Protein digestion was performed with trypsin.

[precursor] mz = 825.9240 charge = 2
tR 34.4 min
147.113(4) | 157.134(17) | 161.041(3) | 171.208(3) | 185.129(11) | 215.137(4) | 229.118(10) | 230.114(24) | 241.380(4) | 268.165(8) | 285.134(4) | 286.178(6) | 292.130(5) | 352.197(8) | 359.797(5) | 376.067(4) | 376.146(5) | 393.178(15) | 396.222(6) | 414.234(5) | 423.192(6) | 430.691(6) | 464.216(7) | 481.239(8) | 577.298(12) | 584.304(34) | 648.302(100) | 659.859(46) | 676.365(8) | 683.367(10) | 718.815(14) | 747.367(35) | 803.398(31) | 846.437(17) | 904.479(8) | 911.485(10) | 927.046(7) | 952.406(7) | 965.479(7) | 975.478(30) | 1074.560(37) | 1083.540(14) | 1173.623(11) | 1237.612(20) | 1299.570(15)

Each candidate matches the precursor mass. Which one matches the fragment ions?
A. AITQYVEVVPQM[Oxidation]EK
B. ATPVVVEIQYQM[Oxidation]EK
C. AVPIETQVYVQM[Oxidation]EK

AITQYVEVVPQM[Oxidation]EK, choice A. Number of matched b and y ions: 14 for A, 2 for B and 3 for C.

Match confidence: high, 99%
Marked peaks: 147.113 -> y1, 423.192 -> y3, 648.302 -> y5, 747.367 -> y6, 846.437 -> y7, 975.478 -> y8, 1074.560 -> y9, 1237.612 -> y10, 185.129 -> b2, 286.178 -> b3, 414.234 -> b4, 577.298 -> b5, 676.365 -> b6, 904.479 -> b8, 584.304 -> y5-64, 911.485 -> y8-64, 1173.623 -> y10-64, 268.165 -> b3-18, 396.222 -> b4-18, 157.134 -> a2, 215.137 -> int(IT), 229.118 -> int(VE), 230.114 -> int(TQ), 292.130 -> int(QY), 393.178 -> int(TQY)